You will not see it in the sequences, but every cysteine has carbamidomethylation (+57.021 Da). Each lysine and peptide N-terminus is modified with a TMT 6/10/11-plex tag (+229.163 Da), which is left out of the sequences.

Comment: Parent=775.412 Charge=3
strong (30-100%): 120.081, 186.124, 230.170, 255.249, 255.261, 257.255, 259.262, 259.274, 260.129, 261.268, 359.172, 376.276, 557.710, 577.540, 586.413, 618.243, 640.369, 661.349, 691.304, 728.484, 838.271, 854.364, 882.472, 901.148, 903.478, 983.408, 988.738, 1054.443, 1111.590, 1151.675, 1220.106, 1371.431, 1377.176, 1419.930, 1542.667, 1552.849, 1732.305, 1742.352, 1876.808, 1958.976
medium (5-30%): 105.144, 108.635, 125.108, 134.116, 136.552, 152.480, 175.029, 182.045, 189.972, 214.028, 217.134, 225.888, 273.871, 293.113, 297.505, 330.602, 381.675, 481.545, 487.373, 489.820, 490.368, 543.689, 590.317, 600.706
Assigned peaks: 120.081: imm. F, 230.170: intact tag, 376.276: y1, 586.413: y3, 691.304: b3, 728.484: y5, 854.364: b4, 983.408: b5, 1054.443: b6
Proposed peptides:
  DWCYEAPFNALAAPIK: 90%
Modified residues: only the fixed ones; Formula: C103[13C]8H164N22[15N]2O28S; Explained intensity: 23%; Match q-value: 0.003; Source protein: Mitochondrial import inner membrane translocase subunit TIM44 (MGAL_10B046985, A0A8B6H3K7); Species: Mytilus galloprovincialis; Order taken from the database: D1-C3, P7-L11, P14-I15

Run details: This one is from Mytilus galloprovincialis. Experimental condition: material: oocytes; multiplexed conditions: seawater control, DMSO 1.5 M, ethylene glycol 1.5 M, each cryoprotectant with flash freezing or monitored slow freezing; fraction: 6. Enzyme: trypsin. Data were collected on LTQ Orbitrap Elite.